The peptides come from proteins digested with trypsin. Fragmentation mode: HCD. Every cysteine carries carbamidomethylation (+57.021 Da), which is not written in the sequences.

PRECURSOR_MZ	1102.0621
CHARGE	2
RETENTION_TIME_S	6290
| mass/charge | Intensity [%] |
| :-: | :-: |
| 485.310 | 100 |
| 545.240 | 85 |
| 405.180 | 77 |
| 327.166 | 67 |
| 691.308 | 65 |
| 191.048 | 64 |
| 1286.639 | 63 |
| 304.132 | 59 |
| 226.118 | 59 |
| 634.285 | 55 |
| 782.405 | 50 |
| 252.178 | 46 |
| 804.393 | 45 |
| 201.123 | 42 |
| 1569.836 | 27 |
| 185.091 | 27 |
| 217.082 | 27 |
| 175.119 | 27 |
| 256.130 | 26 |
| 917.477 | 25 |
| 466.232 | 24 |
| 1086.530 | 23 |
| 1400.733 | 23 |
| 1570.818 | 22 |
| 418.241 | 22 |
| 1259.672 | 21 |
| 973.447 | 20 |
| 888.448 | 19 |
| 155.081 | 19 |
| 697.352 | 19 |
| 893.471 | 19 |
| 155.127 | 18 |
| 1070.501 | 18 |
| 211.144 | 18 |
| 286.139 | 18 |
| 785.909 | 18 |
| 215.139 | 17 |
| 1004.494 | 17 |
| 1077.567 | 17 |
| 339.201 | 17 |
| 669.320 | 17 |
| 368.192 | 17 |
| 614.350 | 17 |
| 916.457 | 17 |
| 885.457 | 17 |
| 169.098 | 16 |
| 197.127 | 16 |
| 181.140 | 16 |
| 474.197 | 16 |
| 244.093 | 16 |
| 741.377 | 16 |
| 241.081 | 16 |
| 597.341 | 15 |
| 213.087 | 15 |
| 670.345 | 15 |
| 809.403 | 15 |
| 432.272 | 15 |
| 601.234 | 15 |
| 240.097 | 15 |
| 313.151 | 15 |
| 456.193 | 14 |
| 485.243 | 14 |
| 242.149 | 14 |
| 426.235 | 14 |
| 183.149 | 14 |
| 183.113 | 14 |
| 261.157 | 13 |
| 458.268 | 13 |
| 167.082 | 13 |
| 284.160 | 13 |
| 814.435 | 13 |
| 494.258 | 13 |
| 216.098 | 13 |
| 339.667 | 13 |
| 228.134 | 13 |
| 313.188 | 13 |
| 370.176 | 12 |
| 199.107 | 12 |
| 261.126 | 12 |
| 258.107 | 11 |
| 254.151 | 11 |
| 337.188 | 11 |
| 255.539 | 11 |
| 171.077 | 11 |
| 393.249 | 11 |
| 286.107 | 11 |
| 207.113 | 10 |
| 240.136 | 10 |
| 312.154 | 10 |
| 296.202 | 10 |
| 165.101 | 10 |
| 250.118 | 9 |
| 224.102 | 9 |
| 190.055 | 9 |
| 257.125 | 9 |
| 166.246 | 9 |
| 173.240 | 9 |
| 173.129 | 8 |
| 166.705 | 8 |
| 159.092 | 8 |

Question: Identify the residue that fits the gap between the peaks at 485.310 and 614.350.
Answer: The observed gap, 129.040, agrees with the residue mass of glutamate (E), 129.043.

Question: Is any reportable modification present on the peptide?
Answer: Yes: carbamylation on the N-terminus and oxidation on M1.

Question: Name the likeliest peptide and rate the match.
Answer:
* [Carbamyl]-M[Oxidation]ITSAAGIISLLDEDEPQLK (99%)

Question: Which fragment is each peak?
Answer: 485.310 is y(4), 545.240 is b(5)-H2O, 405.180 is b(3), 691.308 is b(7), 191.048 is b(1), 1286.639 is y(11), 304.132 is b(2), 634.285 is b(6), 804.393 is b(8), 1569.836 is y(14), 917.477 is b(9), 1086.530 is y(9), 973.447 is y(8), 339.201 is int(PQL), 614.350 is y(5), 474.197 is b(4)-H2O, 242.149 is int(AGI), 313.188 is int(AAGI), 240.136 is b(2)-CH4SO

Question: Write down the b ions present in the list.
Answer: b1, b2, b3, b6, b7, b8 and b9.

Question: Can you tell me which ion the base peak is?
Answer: The peak at m/z 485.310 is the ion y(4), which here means the last 4 residues (PQLK), charge 1+.

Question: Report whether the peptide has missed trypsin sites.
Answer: None.

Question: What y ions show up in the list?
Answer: y4, y5, y8, y9, y11 and y14.